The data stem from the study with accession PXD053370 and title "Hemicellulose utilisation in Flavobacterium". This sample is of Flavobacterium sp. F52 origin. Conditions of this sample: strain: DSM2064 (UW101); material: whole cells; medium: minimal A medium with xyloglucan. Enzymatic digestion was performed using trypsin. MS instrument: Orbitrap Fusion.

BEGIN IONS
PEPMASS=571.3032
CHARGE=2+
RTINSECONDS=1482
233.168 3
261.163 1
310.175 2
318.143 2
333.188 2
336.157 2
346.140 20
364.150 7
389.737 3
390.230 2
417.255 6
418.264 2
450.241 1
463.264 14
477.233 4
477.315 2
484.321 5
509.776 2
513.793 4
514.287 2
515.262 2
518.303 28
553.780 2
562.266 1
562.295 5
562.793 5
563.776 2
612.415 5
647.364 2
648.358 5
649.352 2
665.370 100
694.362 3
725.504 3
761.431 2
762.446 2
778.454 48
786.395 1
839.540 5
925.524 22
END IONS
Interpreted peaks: 417.26: y3 +NKR | 518.30: y4 +T | 665.37: y5 +F | 333.19: y5^2 | 778.45: y6 +I | 925.52: y7 +F | 463.26: y7^2 | 513.79: y8^2 +T | 364.15: b3 +DTF | 477.23: b4 +I | 647.36: y5-18 | 761.43: y6-17 | 346.14: b3-18 | 336.16: a3 | 562.30: precursor-18^2 | 562.79: precursor-17^2
Putative peptide: DTFIFTNKR [0.99]
Precursor mass error: -0.8 ppm
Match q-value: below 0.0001
Measured neutral mass: 1140.592 Da
Order not shown by the fragments: N7-R9